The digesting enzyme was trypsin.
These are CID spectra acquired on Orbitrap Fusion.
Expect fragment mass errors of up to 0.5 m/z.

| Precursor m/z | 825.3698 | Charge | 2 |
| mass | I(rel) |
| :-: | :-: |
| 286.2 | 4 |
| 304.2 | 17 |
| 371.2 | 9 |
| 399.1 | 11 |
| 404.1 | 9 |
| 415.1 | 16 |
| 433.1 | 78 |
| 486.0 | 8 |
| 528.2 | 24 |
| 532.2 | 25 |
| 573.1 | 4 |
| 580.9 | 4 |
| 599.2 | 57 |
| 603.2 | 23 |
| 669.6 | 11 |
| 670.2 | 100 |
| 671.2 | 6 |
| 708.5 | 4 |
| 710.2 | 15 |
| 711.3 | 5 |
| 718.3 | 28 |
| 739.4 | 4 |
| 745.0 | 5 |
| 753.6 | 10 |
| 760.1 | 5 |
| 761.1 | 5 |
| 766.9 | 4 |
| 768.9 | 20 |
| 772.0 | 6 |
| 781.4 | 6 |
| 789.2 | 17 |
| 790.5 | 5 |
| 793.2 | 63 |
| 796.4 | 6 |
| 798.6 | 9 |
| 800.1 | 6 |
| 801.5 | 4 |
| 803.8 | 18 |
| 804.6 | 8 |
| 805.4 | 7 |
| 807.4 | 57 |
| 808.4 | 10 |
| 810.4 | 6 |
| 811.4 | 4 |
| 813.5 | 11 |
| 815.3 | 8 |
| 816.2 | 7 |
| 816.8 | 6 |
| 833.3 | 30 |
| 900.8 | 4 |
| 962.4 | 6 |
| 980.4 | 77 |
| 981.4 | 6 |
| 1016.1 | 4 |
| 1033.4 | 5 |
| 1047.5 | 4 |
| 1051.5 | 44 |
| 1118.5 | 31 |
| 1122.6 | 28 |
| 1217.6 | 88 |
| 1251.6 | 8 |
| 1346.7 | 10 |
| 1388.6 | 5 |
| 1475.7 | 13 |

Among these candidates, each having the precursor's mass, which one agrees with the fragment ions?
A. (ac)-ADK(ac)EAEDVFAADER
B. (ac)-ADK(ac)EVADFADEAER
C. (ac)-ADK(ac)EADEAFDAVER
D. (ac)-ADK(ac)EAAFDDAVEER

(ac)-ADK(ac)EAAFDDAVEER, candidate D. Matched b and y ions stand at 15 for A, 10 for B, 13 for C and 21 for D.

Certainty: 99%
Fragment annotation: 286.2 -> y2-H2O | 304.2 -> y2 | 371.2 -> a3 | 399.1 -> b3 | 415.1 -> y3-H2O | 433.1 -> y3 | 528.2 -> b4 | 532.2 -> y4 | 599.2 -> b5 | 603.2 -> y5 | 670.2 -> b6 | 671.2 -> b6 iso1 | 718.3 -> y6 | 768.9 -> y13++ | 815.3 -> y7-H2O | 833.3 -> y7 | 962.4 -> y8-H2O | 980.4 -> y8 | 981.4 -> y8 iso1 | 1033.4 -> y9-H2O | 1047.5 -> b9 | 1051.5 -> y9 | 1118.5 -> b10 | 1122.6 -> y10 | 1217.6 -> b11 | 1251.6 -> y11 | 1346.7 -> b12 | 1475.7 -> b13